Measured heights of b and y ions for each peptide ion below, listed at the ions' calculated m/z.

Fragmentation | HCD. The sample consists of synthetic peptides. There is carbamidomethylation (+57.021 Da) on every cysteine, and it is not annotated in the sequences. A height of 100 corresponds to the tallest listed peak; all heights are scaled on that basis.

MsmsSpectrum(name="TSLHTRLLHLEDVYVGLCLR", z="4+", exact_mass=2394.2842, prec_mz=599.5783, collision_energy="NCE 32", peak_list=[(175.12, 6, "y_1"), (189.09, 3, "b_2"), (288.20, 5, "y_2"), (359.21, 4, "y_6(2+)"), (448.23, 21, "y_3"), (472.92, 10, "b_12(3+)"), (530.31, 10, "b_9(2+)"), (561.32, 11, "y_4"), (586.85, 8, "b_10(2+)"), (618.34, 98, "y_5"), (619.35, 28, "y_15(3+)"), (651.37, 8, "b_11(2+)"), (696.38, 3, "b_6"), (708.88, 100, "b_12(2+)"), (717.41, 26, "y_6"), (758.42, 61, "b_13(2+)"), (809.46, 3, "b_7"), (839.95, 21, "b_14(2+)"), (880.47, 4, "y_7"), (917.99, 3, "b_16(2+)"), (922.55, 7, "b_8")])

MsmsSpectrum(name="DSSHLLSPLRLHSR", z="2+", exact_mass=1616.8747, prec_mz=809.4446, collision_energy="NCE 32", peak_list=[(175.12, 45, "y_1"), (262.15, 4, "y_2"), (399.21, 5, "y_3"), (427.16, 28, "b_4"), (540.24, 21, "b_5"), (653.33, 12, "b_6"), (664.90, 10, "y_11(2+)"), (708.42, 4, "y_12(2+)"), (740.36, 7, "b_7"), (751.93, 100, "y_13(2+)"), (965.56, 5, "y_8"), (1078.65, 7, "y_9"), (1191.73, 5, "y_10"), (1443.77, 5, "b_13")])

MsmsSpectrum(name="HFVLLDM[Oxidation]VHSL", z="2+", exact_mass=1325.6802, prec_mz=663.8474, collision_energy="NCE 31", peak_list=[(110.07, 100, "imm H"), (285.13, 100, "b_2"), (356.19, 27, "y_3"), (384.20, 22, "b_3"), (497.29, 18, "b_4"), (554.78, 15, "b_9(2+)"), (598.30, 11, "b_10(2+)"), (602.30, 7, "y_5"), (717.32, 8, "y_6"), (725.40, 15, "b_6"), (830.41, 12, "y_7"), (872.43, 14, "b_7"), (943.49, 28, "y_8"), (971.50, 24, "b_8"), (1042.56, 27, "y_9"), (1189.63, 13, "y_10")])

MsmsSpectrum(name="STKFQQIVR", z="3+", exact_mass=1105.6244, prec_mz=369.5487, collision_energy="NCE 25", peak_list=[(159.09, 12, "b_3(2+)"), (175.12, 43, "y_1"), (189.09, 24, "b_2"), (194.14, 3, "y_3(2+)"), (274.19, 87, "y_2"), (296.66, 10, "b_5(2+)"), (317.18, 2, "b_3"), (387.27, 82, "y_3"), (459.78, 100, "y_7(2+)"), (464.25, 9, "b_4"), (510.30, 54, "y_8(2+)"), (515.33, 42, "y_4"), (592.31, 12, "b_5"), (643.39, 30, "y_5"), (720.37, 10, "b_6"), (790.46, 53, "y_6")])

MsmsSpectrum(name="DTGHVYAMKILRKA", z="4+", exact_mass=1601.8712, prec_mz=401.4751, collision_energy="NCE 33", peak_list=[(217.08, 21, "b_2"), (218.15, 30, "y_2"), (300.71, 19, "y_5(2+)"), (364.76, 37, "y_6(2+)"), (374.25, 22, "y_3"), (411.16, 7, "b_4"), (430.28, 32, "y_7(2+)"), (443.93, 27, "y_11(3+)"), (462.94, 48, "y_12(3+)"), (465.80, 43, "y_8(2+)"), (487.34, 93, "y_4"), (496.62, 11, "y_13(3+)"), (547.33, 45, "y_9(2+)"), (596.87, 40, "y_10(2+)"), (600.42, 100, "y_5"), (728.51, 35, "y_6"), (859.55, 9, "y_7"), (930.59, 7, "y_8"), (1093.66, 4, "y_9")])

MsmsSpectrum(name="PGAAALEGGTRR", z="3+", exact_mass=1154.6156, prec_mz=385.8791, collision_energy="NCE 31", peak_list=[(155.08, 16, "b_2"), (175.12, 14, "y_1"), (226.12, 7, "b_3"), (273.66, 8, "y_5(2+)"), (297.16, 2, "b_4"), (338.18, 3, "y_6(2+)"), (368.19, 4, "b_5"), (394.72, 5, "y_7(2+)"), (430.24, 13, "y_8(2+)"), (465.76, 14, "y_9(2+)"), (501.28, 21, "y_10(2+)"), (529.79, 100, "y_11(2+)"), (546.31, 6, "y_5"), (675.35, 5, "y_6")])